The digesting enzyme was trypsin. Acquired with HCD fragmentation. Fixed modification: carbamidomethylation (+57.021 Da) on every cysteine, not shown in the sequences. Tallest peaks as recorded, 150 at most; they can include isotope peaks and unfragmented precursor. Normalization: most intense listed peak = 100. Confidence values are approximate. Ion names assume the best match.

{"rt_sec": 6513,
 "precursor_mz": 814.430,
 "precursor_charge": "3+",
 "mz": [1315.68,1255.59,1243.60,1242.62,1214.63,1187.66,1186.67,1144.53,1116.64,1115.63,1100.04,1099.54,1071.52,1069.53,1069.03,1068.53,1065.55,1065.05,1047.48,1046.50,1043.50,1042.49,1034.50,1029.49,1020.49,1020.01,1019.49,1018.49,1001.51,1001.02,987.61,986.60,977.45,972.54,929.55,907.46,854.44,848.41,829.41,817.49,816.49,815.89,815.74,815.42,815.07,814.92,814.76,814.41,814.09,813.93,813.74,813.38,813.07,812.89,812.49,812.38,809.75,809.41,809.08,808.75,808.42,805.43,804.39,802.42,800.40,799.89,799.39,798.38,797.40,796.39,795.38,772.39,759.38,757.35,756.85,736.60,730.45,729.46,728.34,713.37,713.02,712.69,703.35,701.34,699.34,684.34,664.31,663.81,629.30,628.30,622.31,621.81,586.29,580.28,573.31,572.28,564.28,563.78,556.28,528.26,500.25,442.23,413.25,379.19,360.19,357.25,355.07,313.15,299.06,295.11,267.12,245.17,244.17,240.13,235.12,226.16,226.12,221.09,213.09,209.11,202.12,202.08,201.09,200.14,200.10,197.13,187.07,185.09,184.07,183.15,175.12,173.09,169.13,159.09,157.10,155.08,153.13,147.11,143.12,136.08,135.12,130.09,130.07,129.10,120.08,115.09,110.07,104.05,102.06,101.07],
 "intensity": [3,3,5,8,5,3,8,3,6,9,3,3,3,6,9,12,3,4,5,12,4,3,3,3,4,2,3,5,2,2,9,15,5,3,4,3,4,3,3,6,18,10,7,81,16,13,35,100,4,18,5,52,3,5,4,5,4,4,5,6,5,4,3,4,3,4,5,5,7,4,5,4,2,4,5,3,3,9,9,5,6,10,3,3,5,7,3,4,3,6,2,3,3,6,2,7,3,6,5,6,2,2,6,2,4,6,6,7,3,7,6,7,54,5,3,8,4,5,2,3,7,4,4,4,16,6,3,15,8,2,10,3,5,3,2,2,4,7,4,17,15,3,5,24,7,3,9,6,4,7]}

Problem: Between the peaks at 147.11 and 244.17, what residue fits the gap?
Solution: The match is proline (P): gap 97.06, residue mass 97.05.

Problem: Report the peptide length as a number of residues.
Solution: Peptide length = 23 residues.

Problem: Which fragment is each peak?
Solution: Q immonium at 101.07, E immonium at 102.06, y_1-H2O+ at 129.10, y_1-NH3+ at 130.09, y_1+ at 147.11, a_2+ at 157.10, b_2+ at 185.09, y_2-H2O+ at 226.16, y_2+ at 244.17, y_2+ isotope at 245.17, b_3+ at 313.15, y_3+ at 357.25, internal-QKDQ at 500.25, b_9++ at 528.26, b_5+ at 556.28, b_10++ at 563.78, b_11++ at 628.30, b_12++ at 663.81, b_12++ isotope at 664.31, b_6+ at 684.34, b_13++ at 728.34, y_7+ at 729.46, b_14++ at 756.85, b_14++ isotope at 757.35, b_7-NH3+ at 795.38, b_15-H2O++ at 804.39, precursor-H2O+++ at 808.42, precursor-H2O+++ isotope at 808.75, b_7+ at 812.38, y_8+ at 816.49, y_8+ isotope at 817.49, b_16-NH3++ at 848.41, y_9+ at 929.55, b_19-H2O++ at 977.45, y_10+ at 986.60, y_10+ isotope at 987.61, y_19++ at 1001.02, b_20-NH3++ at 1034.50, y_20++ at 1065.05, y_20++ isotope at 1065.55, b_21++ at 1099.54, b_21++ isotope at 1100.04, y_11+ at 1115.63, y_11+ isotope at 1116.64, y_12+ at 1186.67, b_11+ at 1255.59

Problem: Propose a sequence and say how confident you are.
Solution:
* [+42.0106]-AAQKDQQKDAEAEGLSGTTLLPK, probability 90%

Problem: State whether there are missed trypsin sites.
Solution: 2, on the C-terminal side of K4 and K8.

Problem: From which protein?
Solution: Prenylated Rab acceptor protein 1 (RABAC1, Q9UI14), residues 2 to 24.